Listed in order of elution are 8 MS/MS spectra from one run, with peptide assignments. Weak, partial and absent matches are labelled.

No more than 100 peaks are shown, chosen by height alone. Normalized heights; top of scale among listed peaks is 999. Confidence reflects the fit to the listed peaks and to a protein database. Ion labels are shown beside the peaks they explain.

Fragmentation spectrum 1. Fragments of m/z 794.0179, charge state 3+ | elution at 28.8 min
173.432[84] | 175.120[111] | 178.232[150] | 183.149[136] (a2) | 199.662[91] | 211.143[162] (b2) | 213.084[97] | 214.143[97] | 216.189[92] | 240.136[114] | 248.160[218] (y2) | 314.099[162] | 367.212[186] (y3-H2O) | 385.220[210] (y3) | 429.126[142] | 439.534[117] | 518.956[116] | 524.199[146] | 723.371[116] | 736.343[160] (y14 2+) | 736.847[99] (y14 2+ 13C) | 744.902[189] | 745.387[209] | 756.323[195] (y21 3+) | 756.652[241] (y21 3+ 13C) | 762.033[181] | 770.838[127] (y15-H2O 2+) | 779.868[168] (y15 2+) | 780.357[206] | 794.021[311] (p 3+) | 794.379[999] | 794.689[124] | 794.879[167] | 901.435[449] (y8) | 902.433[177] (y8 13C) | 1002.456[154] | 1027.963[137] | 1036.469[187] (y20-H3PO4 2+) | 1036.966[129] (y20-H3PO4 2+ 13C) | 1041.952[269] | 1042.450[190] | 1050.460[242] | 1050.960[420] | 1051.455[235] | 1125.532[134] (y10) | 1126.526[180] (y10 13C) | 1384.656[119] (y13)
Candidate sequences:
* LPS[+79.9663]EDSLSSASTSHSENSVHTK [uncertain, 45%]
* LPSEDS[+79.9663]LSSASTSHSENSVHTK [uncertain, 40%]
Species: Mus musculus

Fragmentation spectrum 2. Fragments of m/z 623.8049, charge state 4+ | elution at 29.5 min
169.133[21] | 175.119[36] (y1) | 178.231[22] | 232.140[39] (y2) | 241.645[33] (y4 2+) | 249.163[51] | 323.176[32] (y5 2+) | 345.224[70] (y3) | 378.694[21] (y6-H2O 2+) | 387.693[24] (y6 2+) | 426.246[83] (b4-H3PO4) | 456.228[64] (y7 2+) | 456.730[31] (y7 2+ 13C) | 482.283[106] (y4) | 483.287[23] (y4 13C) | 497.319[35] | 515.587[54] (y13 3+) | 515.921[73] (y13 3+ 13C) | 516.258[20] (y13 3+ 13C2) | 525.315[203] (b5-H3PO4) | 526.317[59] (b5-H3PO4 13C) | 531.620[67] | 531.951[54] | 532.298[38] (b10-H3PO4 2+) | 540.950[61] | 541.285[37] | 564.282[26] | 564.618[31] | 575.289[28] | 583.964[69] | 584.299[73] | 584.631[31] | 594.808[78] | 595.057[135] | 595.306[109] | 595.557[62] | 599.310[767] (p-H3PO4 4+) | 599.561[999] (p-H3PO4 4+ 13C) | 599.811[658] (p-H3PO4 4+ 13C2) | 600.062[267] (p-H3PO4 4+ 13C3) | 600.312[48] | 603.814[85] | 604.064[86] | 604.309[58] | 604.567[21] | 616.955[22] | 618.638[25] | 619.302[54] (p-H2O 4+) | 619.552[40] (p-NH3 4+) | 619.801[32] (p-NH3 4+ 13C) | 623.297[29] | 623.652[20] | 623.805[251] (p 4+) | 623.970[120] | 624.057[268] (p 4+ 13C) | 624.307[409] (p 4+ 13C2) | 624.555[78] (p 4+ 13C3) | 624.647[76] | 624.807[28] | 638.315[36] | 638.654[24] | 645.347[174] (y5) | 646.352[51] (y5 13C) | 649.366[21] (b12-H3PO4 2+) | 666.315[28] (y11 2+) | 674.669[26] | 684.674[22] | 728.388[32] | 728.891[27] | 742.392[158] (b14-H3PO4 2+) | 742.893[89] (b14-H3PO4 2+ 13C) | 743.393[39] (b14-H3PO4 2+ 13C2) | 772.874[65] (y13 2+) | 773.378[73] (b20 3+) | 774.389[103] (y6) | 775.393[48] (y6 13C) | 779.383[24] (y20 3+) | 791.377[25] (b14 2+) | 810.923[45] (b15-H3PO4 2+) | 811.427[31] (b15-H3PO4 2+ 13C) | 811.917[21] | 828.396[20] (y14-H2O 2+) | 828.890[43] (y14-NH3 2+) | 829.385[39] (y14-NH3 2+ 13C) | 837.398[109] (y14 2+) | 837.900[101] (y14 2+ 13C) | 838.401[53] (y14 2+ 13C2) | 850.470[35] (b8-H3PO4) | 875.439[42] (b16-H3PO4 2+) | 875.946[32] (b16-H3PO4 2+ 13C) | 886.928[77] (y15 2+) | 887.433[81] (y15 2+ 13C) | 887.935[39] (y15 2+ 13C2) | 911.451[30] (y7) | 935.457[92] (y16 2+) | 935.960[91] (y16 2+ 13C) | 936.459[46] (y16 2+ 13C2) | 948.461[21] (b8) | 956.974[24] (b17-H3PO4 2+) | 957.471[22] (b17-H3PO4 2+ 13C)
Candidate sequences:
* RTVS[+79.9663]VPVEGRPHGEHEYHLGR [probable, 90%]
* RT[+79.9663]VSVPVEGRPHGEHEYHLGR [outside chance, 10%]
Species: Mus musculus

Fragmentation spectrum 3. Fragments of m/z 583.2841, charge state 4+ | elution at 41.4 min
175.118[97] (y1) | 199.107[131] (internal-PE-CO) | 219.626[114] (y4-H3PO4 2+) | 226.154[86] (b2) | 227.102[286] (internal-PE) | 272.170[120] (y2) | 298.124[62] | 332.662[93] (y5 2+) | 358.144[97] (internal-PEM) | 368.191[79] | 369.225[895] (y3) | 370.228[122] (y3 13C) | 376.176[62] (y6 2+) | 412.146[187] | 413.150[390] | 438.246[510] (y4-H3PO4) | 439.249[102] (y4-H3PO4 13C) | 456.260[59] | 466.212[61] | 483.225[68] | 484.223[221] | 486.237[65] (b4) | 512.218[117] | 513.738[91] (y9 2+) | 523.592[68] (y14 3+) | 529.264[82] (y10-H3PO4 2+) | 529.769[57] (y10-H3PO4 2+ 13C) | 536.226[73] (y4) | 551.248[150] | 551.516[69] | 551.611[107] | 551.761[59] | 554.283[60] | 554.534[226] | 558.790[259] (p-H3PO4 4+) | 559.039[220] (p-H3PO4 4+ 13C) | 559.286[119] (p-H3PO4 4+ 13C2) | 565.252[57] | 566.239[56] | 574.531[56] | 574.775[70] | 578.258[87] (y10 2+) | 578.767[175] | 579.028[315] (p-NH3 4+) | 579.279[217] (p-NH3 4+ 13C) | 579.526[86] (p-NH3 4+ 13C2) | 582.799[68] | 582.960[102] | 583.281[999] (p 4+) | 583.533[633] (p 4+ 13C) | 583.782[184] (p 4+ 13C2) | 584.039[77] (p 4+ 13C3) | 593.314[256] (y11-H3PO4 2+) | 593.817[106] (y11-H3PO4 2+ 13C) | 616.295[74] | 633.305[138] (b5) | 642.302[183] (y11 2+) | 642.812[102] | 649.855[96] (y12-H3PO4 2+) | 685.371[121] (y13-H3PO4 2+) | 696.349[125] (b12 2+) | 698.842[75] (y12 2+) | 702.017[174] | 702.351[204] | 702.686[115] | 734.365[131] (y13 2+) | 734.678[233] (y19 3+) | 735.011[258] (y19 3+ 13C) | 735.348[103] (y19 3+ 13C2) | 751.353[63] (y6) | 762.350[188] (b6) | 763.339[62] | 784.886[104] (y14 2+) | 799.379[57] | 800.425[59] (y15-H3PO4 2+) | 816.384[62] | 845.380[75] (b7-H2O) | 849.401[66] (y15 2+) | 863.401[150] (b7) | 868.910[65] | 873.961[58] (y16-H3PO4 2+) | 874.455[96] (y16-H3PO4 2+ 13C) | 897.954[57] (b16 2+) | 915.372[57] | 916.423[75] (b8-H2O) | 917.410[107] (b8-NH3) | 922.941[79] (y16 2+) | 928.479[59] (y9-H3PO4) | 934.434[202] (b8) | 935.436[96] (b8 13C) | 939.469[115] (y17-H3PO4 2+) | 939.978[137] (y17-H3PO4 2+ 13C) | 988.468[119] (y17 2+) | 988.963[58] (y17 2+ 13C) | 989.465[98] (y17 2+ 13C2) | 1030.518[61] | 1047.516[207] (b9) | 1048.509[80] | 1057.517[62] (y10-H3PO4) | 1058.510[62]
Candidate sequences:
* KPEMFETAIKESTSSKS[+79.9663]PPR [secure, 99%]
Species: Mus musculus

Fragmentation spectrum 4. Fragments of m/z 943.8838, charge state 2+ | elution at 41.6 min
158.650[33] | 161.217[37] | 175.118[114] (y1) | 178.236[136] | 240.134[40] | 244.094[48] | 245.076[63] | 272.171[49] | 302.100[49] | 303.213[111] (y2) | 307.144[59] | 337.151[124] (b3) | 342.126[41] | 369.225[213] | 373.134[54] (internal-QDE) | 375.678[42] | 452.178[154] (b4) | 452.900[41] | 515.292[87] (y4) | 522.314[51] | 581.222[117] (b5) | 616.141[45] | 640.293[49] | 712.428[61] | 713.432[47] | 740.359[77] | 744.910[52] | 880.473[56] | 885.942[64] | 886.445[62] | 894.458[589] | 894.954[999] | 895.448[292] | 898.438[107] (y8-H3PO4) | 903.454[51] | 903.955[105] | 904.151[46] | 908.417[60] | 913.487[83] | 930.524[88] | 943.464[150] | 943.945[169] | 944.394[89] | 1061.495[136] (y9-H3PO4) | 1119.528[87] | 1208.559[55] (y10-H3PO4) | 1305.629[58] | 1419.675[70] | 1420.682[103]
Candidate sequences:
* [-17.0265]-QPQDEFYDQAS[+79.9663]PDKR [secure, 99%]
Species: Mus musculus

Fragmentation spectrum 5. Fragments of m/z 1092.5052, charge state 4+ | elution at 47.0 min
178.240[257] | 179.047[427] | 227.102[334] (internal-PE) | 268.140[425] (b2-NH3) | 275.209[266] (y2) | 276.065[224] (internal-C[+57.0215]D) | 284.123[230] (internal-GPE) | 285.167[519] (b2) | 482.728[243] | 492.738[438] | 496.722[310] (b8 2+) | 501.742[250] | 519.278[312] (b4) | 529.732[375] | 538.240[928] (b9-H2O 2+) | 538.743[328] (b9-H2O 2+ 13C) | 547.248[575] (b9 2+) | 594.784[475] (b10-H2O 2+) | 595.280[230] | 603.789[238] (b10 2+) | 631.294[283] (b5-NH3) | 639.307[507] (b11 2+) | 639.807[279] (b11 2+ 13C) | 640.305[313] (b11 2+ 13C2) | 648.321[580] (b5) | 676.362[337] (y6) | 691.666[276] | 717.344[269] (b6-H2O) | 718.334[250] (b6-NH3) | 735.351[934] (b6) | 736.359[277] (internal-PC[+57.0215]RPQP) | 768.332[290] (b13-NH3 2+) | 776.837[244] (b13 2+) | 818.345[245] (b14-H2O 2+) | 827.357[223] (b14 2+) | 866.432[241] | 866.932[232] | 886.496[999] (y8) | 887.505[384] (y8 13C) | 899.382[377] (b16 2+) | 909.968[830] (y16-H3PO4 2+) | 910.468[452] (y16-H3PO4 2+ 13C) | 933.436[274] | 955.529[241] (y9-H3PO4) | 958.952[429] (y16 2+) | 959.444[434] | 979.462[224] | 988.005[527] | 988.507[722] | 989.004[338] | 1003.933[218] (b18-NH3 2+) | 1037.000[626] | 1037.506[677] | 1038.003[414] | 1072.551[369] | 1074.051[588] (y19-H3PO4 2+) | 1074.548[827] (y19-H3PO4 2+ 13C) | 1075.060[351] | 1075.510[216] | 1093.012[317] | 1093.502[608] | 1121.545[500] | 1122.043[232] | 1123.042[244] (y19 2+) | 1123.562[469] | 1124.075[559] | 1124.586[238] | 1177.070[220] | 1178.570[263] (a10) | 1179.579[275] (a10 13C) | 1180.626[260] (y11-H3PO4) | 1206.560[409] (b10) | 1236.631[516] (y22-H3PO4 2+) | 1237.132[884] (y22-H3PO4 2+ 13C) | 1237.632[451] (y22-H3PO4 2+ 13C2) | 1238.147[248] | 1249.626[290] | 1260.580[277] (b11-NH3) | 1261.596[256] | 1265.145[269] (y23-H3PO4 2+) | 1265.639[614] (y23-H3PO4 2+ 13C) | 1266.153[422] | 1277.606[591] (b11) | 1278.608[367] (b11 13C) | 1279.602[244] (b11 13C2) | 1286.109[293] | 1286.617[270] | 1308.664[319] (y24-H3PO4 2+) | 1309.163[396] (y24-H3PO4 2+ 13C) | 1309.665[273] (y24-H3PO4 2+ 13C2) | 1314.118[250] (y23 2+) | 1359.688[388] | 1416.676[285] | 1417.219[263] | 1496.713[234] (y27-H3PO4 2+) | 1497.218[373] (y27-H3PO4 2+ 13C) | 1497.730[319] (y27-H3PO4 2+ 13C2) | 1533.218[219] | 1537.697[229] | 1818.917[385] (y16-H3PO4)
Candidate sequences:
* QRPHESPC[+57.0215]TLAC[+57.0215]DTSGPEVSQIPC[+57.0215]RPQPQS[+79.9663]PLGSQEKK [secure, 98%]
Species: Mus musculus

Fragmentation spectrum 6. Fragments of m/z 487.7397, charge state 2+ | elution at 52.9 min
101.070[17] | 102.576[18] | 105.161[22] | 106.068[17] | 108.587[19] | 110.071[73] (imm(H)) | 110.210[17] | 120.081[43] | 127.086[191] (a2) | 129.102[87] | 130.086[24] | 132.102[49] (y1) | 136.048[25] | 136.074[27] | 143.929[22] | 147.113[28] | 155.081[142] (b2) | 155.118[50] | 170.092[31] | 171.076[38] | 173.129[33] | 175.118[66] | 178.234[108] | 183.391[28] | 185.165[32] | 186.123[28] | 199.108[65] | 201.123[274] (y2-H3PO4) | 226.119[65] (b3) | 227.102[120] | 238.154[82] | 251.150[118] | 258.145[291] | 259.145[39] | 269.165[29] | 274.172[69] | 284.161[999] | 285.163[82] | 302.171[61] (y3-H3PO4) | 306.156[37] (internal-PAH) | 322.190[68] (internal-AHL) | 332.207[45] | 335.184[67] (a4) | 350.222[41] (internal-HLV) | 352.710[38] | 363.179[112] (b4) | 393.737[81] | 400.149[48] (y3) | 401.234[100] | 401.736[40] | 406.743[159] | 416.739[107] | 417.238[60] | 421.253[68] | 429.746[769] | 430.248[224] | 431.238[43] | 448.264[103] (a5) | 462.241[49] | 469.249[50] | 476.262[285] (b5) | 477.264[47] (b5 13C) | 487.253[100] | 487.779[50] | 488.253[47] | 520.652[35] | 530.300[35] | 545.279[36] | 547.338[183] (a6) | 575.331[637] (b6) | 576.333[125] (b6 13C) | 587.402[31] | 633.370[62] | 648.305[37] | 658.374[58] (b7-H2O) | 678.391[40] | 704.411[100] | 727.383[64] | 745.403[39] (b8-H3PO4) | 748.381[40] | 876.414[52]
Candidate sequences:
* GPAHLVTS[+79.9663]L [probable, 95%]
Species: Mus musculus

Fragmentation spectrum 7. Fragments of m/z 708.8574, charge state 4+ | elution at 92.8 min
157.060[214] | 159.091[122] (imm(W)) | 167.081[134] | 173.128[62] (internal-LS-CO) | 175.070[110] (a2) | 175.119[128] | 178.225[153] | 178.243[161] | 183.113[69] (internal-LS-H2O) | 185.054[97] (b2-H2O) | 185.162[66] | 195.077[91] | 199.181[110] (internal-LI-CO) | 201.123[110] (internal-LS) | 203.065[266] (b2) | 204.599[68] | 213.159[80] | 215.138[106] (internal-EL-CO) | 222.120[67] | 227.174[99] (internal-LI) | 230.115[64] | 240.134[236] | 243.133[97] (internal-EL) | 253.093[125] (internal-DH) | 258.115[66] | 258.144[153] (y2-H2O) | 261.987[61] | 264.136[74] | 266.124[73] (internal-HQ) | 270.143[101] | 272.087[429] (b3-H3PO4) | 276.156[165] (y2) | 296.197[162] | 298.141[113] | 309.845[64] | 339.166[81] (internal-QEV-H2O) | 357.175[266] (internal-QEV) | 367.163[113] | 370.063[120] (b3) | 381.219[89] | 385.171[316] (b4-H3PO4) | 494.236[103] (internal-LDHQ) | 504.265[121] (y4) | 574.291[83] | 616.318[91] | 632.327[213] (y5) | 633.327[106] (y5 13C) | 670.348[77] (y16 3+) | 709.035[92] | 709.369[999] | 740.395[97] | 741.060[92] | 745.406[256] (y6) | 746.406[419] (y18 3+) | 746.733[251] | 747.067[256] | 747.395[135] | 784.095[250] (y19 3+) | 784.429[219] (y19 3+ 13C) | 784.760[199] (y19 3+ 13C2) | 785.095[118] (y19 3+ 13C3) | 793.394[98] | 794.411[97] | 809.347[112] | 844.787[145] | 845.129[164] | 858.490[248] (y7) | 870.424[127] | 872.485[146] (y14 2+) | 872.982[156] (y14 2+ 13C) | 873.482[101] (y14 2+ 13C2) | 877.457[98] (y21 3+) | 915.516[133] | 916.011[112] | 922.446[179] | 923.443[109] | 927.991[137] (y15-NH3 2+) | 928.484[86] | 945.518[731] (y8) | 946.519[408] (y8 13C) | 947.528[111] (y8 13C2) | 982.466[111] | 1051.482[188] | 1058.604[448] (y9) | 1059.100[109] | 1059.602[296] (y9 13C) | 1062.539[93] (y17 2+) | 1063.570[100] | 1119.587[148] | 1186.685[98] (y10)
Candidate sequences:
* SDS[+79.9663]LILDHQWELEKLSLLQEVEK [probable, 90%]
* S[+79.9663]DSLILDHQWELEKLSLLQEVEK [outside chance, 5%]
Species: Mus musculus

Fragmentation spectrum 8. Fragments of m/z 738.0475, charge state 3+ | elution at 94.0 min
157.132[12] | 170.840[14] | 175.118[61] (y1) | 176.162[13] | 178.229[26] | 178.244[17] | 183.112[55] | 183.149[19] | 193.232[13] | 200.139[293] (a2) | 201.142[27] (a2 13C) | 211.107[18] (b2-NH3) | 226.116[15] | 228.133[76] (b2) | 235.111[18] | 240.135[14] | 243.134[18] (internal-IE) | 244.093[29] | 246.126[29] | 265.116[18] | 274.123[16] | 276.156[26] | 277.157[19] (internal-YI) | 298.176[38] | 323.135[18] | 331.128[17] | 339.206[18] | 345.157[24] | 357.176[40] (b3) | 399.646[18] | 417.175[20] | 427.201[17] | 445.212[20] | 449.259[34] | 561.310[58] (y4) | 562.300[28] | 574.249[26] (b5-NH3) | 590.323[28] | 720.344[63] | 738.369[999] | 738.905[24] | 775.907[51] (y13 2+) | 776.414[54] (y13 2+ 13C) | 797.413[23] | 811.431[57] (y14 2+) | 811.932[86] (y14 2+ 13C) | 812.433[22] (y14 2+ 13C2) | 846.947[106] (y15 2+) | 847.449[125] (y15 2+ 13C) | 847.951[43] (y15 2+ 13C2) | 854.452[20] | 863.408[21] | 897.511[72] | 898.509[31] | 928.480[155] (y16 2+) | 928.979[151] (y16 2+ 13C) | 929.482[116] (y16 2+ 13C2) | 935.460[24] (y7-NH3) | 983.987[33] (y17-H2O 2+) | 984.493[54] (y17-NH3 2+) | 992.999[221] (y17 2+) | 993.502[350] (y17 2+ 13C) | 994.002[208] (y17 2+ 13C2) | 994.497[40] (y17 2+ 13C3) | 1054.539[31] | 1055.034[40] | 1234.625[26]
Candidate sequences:
* NIEYAASVLEAVYIDETRR [probable, 90%]
Species: Mus musculus

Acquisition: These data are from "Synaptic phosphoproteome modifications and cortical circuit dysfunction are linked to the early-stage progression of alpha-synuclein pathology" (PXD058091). The sample derives from Mus musculus. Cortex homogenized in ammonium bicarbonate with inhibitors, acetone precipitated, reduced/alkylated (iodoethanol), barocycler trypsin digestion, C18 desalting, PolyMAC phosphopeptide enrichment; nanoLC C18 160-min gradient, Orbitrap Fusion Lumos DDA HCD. Recorded for this sample: strain: C57; material: sensorimotor cortex homogenate; treatment: alpha-synuclein preformed fibrils; time: 3 months post-injection; extract: phosphopeptide enrichment (PolyMAC). Enzyme: trypsin. Fragment spectra were generated by HCD and measured on Orbitrap Fusion Lumos.